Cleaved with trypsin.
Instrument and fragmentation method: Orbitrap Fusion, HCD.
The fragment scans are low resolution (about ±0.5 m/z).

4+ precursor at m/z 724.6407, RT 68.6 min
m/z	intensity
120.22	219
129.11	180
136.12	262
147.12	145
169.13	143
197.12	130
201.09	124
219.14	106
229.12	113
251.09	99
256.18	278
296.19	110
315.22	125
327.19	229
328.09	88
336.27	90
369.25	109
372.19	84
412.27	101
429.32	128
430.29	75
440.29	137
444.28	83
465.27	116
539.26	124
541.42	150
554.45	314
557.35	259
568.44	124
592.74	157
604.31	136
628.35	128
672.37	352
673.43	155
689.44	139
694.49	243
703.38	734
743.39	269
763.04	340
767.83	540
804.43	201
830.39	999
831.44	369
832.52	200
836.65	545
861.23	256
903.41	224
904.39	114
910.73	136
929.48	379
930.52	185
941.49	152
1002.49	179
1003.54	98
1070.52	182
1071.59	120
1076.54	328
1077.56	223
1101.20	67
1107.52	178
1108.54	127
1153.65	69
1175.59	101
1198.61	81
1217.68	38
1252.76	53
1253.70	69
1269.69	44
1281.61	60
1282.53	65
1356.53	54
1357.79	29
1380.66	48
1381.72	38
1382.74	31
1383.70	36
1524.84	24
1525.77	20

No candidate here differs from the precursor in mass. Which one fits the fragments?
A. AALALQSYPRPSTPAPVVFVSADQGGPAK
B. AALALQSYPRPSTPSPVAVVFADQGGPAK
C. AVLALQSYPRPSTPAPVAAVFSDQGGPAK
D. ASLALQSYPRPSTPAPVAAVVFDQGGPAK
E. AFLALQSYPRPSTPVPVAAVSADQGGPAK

Answer: A, AALALQSYPRPSTPAPVVFVSADQGGPAK. Matched fragment ions of the b and y series: 25 for A, 18 for B, 12 for C, 9 for D and 16 for E.

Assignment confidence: almost certain, 99%
Annotated peaks:
| m/z | ion |
|---|---|
| 147.12 | y1 |
| 315.22 | y3 |
| 372.19 | y4 |
| 429.32 | y5 |
| 557.35 | y6 |
| 672.37 | y7 |
| 743.39 | y8 |
| 830.39 | y9 |
| 929.48 | y10 |
| 465.27 | y10(2+) |
| 1076.54 | y11 |
| 1175.59 | y12 |
| 256.18 | b3 |
| 327.19 | b4 |
| 440.29 | b5 |
| 568.44 | b6 |
| 628.35 | b12(2+) |
| 1524.84 | b15 |
| 763.04 | b15(2+) |
| 861.23 | b17(2+) |
| 910.73 | b18(2+) |
| 129.11 | y1-H2O |
| 201.09 | y2-NH3 |
| 1253.70 | b25-H2O(2+) |
| 412.27 | y5-NH3 or a5 |
| 539.26 | y6-H2O or y11(2+) |
| 120.22 | imm F |
| 136.12 | imm Y |
| 673.43 | y7 M+1 |
| 831.44 | y9 M+1 |
| 930.52 | y10 M+1 |
| 1077.56 | y11 M+1 |
| 1525.77 | b15 M+1 |